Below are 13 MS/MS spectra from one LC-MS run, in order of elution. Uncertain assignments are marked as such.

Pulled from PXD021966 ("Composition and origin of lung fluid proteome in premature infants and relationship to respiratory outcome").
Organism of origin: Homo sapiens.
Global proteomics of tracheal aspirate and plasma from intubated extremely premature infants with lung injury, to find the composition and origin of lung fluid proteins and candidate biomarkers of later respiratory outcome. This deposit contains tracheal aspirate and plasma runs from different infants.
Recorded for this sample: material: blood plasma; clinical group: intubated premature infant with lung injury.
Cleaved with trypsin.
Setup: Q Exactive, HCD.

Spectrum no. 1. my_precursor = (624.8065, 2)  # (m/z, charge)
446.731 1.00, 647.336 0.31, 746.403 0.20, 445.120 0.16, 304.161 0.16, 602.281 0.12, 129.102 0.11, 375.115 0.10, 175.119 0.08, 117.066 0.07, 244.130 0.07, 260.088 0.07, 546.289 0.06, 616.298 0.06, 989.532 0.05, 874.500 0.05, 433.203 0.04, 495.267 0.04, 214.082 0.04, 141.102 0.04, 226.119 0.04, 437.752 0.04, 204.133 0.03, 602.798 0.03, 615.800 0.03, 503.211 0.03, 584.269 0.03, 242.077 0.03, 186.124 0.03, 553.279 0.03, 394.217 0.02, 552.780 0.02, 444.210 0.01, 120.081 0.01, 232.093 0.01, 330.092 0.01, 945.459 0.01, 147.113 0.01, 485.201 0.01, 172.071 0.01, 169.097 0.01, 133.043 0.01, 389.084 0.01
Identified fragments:
mz,ion
117.07,a1
175.12,y1
232.09,a2
242.08,b2-H2O
244.13,int DK
260.09,b2
304.16,y2
375.12,b3
433.20,y3
437.75,y7(2+)
485.20,b4-H2O
495.27,y8(2+)
503.21,b4
546.29,y4
552.78,y9(2+)
584.27,b5-H2O
602.28,b5
615.80,precursor-H2O(2+)
616.30,precursor-NH3(2+)
647.34,y5
746.40,y6
874.50,y7
945.46,b8
989.53,y8
Assignment: (cam)-SDDKVTLEER
Confidence in the match: strong, 85%
Not ruled out: -
Modifications: carbamidomethylation on the N-terminus | Monoisotopic mass: 1247.5994 Da | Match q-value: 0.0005

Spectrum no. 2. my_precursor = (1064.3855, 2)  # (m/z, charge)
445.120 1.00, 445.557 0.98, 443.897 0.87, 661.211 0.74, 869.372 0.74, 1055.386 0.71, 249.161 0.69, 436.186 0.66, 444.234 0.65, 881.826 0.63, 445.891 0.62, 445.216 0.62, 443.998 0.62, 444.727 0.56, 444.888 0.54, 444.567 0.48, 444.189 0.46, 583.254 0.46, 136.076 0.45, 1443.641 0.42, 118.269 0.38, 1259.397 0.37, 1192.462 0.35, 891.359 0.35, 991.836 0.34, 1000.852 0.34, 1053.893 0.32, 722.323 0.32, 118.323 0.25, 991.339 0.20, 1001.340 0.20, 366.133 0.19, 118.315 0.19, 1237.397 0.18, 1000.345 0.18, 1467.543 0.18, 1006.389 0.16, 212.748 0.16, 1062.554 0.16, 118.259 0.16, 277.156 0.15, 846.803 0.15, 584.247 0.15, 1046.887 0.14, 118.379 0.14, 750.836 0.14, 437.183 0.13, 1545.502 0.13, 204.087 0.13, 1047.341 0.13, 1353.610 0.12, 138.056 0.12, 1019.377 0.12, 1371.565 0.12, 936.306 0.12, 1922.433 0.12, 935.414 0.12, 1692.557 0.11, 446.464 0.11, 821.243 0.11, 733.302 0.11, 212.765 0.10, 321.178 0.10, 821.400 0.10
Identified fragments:
mz,ion
136.08,Imm-Y
366.13,b3
436.19,y3
583.25,y4
661.21,b6
821.24,b7
846.80,b15(2+)
869.37,y7
881.83,y15(2+)
991.34,b17(2+)
991.84,b17(2+) 13C
1055.39,precursor-H2O(2+)
1259.40,b11
1467.54,y12
1545.50,b14
1692.56,b15
Assignment: YSDASDC(cam)HGEDSQAFC(cam)EK plus a sodium ion in place of a proton (+21.982 Da), site not determined
Confidence in the match: weak, 40%
Not ruled out: -

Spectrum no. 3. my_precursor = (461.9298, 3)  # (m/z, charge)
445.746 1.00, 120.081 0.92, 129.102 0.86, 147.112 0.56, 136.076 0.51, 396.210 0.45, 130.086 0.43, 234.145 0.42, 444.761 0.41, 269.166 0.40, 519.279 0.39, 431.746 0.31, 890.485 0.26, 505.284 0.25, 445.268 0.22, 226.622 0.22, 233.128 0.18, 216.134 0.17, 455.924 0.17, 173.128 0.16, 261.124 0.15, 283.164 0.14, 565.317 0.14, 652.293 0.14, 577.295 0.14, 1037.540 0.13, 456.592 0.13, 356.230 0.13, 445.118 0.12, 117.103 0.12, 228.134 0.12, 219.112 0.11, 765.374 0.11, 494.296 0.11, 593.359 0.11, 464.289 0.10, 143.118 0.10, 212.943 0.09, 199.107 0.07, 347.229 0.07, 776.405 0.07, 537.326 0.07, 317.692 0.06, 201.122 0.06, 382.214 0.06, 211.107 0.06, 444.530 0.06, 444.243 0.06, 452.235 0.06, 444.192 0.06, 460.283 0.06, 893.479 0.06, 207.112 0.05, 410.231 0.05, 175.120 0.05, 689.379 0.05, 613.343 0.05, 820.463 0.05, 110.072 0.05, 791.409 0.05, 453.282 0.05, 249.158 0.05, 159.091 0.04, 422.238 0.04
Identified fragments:
mz,ion
110.07,Imm-H
120.08,Imm-F
129.10,y1-H2O
130.09,y1-NH3
147.11,y1
173.13,int LS-CO
201.12,int LS
216.13,y2-H2O
226.62,b3(2+)
234.15,y2
283.16,b4(2+)
347.23,y3
396.21,b6(2+)
410.23,y7(2+)
445.75,b7(2+)
452.24,b3
455.92,precursor-H2O(3+)
494.30,y4
519.28,b8(2+)
537.33,a4
565.32,b4
593.36,y5
791.41,b6
890.49,b7
1037.54,b8
Assignment: RTH(cam)LPEVFLSK
Confidence in the match: weak, 60%
Not ruled out: (cam)-RTHLPEVFLSK, very weak, 10%

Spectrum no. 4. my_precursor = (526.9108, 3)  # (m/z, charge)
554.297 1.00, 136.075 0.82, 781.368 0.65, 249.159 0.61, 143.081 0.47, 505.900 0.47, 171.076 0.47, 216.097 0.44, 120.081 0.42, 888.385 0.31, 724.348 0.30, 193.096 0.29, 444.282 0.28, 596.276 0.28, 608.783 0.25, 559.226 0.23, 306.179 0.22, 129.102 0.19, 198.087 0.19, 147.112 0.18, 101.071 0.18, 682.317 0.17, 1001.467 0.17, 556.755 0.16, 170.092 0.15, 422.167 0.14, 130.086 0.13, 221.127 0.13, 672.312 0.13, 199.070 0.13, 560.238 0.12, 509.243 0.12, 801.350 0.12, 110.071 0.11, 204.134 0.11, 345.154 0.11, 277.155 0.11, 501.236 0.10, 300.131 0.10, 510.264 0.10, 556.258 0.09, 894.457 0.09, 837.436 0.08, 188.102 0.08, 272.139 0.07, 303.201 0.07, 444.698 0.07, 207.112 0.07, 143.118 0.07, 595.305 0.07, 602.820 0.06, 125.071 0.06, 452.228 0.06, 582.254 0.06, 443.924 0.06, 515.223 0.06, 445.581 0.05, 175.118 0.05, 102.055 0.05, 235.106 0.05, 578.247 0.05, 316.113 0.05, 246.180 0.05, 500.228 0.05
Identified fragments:
mz,ion
101.07,Imm-Q
102.06,Imm-E
110.07,Imm-H
120.08,Imm-F
129.10,y1-H2O
130.09,y1-NH3
147.11,y1
188.10,a2
198.09,b2-H2O
216.10,b2
345.15,b3-H2O
422.17,y3
444.70,y7(2+)
501.24,y8(2+)
556.26,y9-H2O(2+)
556.76,y9-NH3(2+)
559.23,y4
560.24,b5-H2O
608.78,y10(2+)
672.31,y5
682.32,y11(2+)
801.35,y6
888.39,y7
1001.47,y8
Assignment: (cam)-GTFSQLSELHC(cam)DK
Confidence in the match: moderate, 70%
Not ruled out: -

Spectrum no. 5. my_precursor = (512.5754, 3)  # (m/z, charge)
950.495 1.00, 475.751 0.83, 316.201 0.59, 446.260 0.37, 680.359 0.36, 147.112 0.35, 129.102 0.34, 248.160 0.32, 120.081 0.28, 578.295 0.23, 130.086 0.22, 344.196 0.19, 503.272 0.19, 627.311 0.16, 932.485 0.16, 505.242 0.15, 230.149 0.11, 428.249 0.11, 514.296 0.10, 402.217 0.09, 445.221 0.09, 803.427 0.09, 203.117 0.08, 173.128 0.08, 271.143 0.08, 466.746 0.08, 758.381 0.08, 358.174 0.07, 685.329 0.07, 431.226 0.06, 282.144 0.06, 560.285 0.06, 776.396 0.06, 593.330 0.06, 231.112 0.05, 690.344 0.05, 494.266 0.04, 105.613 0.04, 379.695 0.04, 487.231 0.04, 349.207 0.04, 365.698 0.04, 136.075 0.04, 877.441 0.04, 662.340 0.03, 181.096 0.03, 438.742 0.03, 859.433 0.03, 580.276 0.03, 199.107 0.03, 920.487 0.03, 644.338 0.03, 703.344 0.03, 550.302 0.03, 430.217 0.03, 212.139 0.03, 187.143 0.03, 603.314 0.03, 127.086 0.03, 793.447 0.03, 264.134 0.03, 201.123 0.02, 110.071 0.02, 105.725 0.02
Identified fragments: no assignments
Assignment: unassigned

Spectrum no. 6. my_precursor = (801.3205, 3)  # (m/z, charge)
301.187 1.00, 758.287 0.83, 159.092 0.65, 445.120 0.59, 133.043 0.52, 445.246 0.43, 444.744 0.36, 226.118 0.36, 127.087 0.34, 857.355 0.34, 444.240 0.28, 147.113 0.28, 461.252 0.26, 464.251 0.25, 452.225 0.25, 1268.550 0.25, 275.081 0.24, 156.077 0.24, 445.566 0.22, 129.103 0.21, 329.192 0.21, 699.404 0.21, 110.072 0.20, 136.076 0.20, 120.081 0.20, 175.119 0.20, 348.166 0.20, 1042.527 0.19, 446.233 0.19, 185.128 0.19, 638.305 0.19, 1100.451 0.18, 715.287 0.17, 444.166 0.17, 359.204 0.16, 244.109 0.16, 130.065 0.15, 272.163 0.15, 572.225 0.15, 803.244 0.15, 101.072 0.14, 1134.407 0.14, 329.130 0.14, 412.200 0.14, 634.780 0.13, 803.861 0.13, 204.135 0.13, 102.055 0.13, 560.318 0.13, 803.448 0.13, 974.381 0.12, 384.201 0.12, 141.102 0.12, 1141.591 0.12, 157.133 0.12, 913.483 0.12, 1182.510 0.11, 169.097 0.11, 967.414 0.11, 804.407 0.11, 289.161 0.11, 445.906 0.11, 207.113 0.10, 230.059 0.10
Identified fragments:
mz,ion
101.07,Imm-Q
102.06,Imm-E
110.07,Imm-H
133.04,a1
156.08,y1
159.09,Imm-W
226.12,int PAG
275.08,b2
329.13,int C(cam)PA
412.20,int PAGW
444.17,y3
572.23,y4
634.78,y11(2+)
715.29,b7
758.29,y6
857.36,y7
974.38,b9
1100.45,y9
1134.41,b10
1268.55,y11
Assignment: C(cam)NPGTGQC(cam)VC(cam)PAGWVGEQC(cam)QH
Confidence in the match: very strong, 99%
Not ruled out: -
Modifications: carbamidomethylation on C1, carbamidomethylation on C8, carbamidomethylation on C10 and carbamidomethylation on C19 | Monoisotopic mass: 2400.9456 Da | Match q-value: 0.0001

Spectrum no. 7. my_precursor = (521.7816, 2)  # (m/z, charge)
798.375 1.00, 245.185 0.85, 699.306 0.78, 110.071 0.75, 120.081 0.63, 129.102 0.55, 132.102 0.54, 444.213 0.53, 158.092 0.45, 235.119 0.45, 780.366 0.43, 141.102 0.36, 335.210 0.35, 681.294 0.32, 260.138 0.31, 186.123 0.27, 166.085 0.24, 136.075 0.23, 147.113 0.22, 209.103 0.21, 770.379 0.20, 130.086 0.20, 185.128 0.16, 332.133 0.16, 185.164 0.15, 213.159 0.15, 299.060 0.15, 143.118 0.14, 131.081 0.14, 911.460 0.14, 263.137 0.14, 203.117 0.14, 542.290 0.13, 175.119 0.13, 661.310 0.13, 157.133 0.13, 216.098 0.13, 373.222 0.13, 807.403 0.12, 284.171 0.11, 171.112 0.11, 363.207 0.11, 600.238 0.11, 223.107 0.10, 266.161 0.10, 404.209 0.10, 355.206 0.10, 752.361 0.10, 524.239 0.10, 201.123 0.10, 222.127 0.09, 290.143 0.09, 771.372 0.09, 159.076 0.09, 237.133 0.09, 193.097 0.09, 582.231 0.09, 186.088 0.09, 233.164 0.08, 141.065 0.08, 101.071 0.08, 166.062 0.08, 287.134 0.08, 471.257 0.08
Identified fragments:
mz,ion
110.07,Imm-H
132.10,y1
136.08,Imm-Y
185.16,int VL-CO
213.16,int VL
235.12,b2
245.19,y2
332.13,b3-H2O
582.23,b5-H2O
600.24,b5
681.29,b6-H2O
699.31,b6
770.38,a7
780.37,b7-H2O
798.38,b7
911.46,b8
Assignment: HPDYSVVLL
Confidence in the match: very strong, 99%
Not ruled out: -
Modifications: none | Monoisotopic mass: 1041.5495 Da | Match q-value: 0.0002

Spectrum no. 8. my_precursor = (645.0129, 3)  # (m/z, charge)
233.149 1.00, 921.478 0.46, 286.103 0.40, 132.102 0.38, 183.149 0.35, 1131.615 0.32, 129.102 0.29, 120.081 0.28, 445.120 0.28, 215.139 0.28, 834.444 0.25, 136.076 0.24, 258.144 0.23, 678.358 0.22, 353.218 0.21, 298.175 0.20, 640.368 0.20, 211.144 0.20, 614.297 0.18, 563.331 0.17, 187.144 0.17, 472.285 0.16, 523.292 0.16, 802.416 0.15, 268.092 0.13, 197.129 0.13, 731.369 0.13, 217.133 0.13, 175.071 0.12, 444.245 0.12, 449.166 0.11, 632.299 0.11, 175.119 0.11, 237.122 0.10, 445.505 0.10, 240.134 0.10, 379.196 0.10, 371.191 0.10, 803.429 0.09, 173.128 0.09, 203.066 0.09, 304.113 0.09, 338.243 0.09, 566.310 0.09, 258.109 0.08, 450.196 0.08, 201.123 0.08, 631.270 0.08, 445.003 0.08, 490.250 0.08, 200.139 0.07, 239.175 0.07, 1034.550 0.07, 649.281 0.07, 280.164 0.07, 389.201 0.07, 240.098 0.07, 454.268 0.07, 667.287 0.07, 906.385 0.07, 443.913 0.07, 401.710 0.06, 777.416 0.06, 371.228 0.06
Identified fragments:
mz,ion
120.08,Imm-F
129.10,a1
175.12,y1
240.13,b2-H2O
258.14,b2
280.16,int PLS-H2O
298.18,int PLS
353.22,b3-H2O
371.23,b3
454.27,b4-H2O
563.33,y4
566.31,y10(2+)
614.30,b5-H2O
632.30,b5
678.36,y5
731.37,b6
777.42,y6
802.42,b7
834.44,y7
921.48,y8
1034.55,y9
1131.62,y10
Assignment: (cam)-VTLTC(cam)VAPLSGVDFQLR
Confidence in the match: moderate, 65%
Not ruled out: -

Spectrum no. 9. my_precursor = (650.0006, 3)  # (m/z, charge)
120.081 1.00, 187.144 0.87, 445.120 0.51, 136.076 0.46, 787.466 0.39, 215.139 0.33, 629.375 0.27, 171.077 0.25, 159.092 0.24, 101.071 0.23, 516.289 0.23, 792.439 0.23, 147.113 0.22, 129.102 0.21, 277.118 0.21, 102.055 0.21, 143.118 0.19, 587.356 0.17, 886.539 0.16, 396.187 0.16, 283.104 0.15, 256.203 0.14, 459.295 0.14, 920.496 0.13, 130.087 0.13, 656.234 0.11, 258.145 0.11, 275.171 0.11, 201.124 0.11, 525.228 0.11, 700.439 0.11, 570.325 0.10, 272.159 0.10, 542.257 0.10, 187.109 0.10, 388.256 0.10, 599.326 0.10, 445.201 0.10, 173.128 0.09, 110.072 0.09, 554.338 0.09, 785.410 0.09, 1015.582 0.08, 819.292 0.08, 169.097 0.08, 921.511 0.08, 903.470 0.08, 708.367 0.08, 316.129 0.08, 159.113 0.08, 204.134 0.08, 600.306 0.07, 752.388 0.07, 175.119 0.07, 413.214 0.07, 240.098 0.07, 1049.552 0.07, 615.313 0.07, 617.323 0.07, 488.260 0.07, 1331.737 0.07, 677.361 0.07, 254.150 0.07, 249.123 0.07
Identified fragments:
mz,ion
101.07,Imm-Q
102.06,Imm-E
120.08,Imm-F
136.08,Imm-Y
175.12,y1
283.10,b2-NH3
396.19,b3-NH3
413.21,b3
516.29,y4
525.23,b4-NH3
542.26,b4
615.31,int PLFEQ
629.38,y5
752.39,b6
792.44,y6
903.47,y7-NH3
920.50,y7
Assignment: (cam)-QNLEPLFEQYINNLR
Confidence in the match: moderate, 75%
Not ruled out: -

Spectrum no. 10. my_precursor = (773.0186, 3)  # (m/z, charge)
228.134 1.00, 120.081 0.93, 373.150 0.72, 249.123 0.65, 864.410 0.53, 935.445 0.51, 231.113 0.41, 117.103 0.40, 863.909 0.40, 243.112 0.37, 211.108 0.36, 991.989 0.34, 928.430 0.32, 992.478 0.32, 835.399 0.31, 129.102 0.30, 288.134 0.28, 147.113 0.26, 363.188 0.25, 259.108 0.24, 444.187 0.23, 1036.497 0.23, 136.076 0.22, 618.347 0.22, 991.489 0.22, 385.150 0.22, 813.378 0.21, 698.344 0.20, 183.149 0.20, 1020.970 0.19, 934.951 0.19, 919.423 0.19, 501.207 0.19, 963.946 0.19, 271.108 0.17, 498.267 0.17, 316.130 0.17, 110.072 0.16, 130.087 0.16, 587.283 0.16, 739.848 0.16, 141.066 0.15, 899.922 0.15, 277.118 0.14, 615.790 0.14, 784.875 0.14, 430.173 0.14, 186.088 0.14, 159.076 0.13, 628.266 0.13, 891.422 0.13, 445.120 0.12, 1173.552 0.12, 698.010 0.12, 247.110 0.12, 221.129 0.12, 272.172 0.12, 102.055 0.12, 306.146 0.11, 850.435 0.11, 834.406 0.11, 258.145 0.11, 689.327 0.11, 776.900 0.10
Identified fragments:
mz,ion
102.06,a1
110.07,Imm-H
120.08,Imm-F
129.10,y1-H2O
130.09,y1-NH3
147.11,y1
249.12,a2
258.15,y2-H2O
259.11,b2-H2O
277.12,b2
363.19,y3
373.15,b3-H2O
444.19,b4-H2O
615.79,y10(2+)
689.33,y11(2+)
739.85,y12(2+)
813.38,y13(2+)
850.44,y7
863.91,y14(2+)
864.41,y14(2+) 13C
919.42,y15-H2O(2+)
928.43,y15(2+)
963.95,y16(2+)
1020.97,y17(2+)
1036.50,y9
Assignment: EFNAETFTFH(cam)ADIC(cam)TLSEK
Confidence in the match: weak, 50%
Not ruled out: -

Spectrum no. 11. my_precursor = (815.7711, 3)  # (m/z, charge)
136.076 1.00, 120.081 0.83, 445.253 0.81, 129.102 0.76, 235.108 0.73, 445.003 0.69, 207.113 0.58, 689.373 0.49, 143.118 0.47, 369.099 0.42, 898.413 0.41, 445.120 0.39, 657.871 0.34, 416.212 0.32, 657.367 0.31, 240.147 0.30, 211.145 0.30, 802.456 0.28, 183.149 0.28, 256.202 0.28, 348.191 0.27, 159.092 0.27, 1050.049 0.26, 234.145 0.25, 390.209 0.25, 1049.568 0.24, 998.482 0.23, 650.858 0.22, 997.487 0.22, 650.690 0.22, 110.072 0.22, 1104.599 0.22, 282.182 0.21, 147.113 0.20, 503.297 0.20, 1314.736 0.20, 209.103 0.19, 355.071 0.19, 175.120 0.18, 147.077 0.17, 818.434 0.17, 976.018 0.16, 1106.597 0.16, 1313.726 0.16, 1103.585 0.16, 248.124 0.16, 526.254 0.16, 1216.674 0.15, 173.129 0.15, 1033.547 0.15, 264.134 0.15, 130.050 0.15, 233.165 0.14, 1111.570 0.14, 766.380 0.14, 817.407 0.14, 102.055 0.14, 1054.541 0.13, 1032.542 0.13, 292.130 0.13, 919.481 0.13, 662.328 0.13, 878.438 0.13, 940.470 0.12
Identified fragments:
mz,ion
102.06,Imm-E
110.07,Imm-H
120.08,Imm-F
136.08,Imm-Y
159.09,Imm-W
175.12,y1
207.11,a2
235.11,b2
348.19,b3
390.21,y3
503.30,y4
689.37,y5
802.46,y6
919.48,y15(2+)
976.02,y16(2+)
1049.57,y17(2+)
Assignment: AYIFIDEAH(cam)ITQALIWLSQR
Confidence in the match: very weak, 25%
Not ruled out: AYIFIDE(cam)AHITQALIWLSQR, very weak, 10%; AYIFID(cam)EAHITQALIWLSQR, very weak, 5%

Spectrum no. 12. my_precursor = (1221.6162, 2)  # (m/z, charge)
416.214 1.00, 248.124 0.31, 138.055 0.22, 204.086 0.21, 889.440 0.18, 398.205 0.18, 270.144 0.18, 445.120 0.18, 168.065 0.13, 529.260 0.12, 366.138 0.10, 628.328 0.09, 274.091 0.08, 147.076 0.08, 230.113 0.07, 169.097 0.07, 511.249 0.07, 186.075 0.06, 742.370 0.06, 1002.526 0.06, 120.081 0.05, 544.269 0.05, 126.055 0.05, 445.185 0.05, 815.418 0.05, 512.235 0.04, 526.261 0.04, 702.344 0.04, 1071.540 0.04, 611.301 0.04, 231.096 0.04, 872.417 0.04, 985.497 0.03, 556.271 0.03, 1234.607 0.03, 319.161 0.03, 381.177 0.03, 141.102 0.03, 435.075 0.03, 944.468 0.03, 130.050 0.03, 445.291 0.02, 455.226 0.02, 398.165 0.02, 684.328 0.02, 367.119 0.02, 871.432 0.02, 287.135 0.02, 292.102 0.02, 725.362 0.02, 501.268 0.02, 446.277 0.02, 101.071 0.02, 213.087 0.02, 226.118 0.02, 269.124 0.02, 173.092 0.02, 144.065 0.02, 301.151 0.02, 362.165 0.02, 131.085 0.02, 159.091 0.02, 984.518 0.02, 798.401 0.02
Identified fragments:
mz,ion
101.07,a1
120.08,Imm-F
130.05,y1-NH3
141.10,int PA-CO
147.08,y1
169.10,int PA
173.09,int AT
226.12,int QP
230.11,y2-H2O
231.10,y2-NH3
248.12,y2
269.12,b3-H2O
270.14,int PAT
287.14,b3
301.15,y3-H2O
319.16,y3
398.17,b4-H2O
398.21,y4-H2O
416.21,y4
501.27,a5
511.25,b5-H2O
526.26,y5-H2O
529.26,b5
544.27,y5
628.33,b6
684.33,y7-H2O
702.34,y7
742.37,b7
798.40,y8-NH3
815.42,y8
871.43,b8-H2O
872.42,b8-NH3
889.44,b8
944.47,y9
984.52,b9-H2O
985.50,b9-NH3
1002.53,b9
1071.54,b10-H2O
1234.61,b11-H2O
Assignment: (cam)-AGTELVNFLSYFVELGTQPATQ
Confidence in the match: weak, 50%
Not ruled out: -

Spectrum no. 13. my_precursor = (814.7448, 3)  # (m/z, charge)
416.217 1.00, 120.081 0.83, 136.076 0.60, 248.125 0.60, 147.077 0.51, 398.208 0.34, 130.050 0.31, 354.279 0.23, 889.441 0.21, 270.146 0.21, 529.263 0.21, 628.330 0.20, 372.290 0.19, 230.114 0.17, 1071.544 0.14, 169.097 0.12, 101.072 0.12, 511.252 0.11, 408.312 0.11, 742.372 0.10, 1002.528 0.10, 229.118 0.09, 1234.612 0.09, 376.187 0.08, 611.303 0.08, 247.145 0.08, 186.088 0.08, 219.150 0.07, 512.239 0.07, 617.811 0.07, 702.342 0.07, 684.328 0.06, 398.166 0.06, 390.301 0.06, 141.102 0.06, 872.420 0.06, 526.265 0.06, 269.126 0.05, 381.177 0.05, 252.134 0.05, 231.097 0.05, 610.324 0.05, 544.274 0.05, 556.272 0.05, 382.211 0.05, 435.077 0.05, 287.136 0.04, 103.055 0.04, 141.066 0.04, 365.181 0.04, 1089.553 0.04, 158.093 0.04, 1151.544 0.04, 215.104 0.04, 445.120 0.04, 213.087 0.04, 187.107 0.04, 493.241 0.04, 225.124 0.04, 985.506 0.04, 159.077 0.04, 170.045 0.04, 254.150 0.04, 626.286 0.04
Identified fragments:
mz,ion
101.07,a1
120.08,Imm-F
130.05,y1-NH3
136.08,Imm-Y
141.07,int GT-H2O
141.10,int PA-CO
147.08,y1
158.09,a2
159.08,int GT
169.10,int PA
186.09,b2
219.15,int FV-CO
229.12,int VE
230.11,y2-H2O
231.10,y2-NH3
247.15,int FV
248.13,y2
252.13,int PAT-H2O
269.13,b3-H2O
270.15,int PAT
287.14,b3
376.19,int FVE
398.17,b4-H2O
398.21,y4-H2O
416.22,y4
511.25,b5-H2O
526.27,y5-H2O
529.26,b5
544.27,y5
610.32,b6-H2O
628.33,b6
684.33,y7-H2O
702.34,y7
742.37,b7
872.42,b8-NH3
889.44,b8
985.51,b9-NH3
1002.53,b9
1071.54,b10-H2O
1089.55,b10
1234.61,b11-H2O
Assignment: (cam)-AGTELVNFLSYFVELGTQPATQ
Confidence in the match: weak, 55%
Not ruled out: -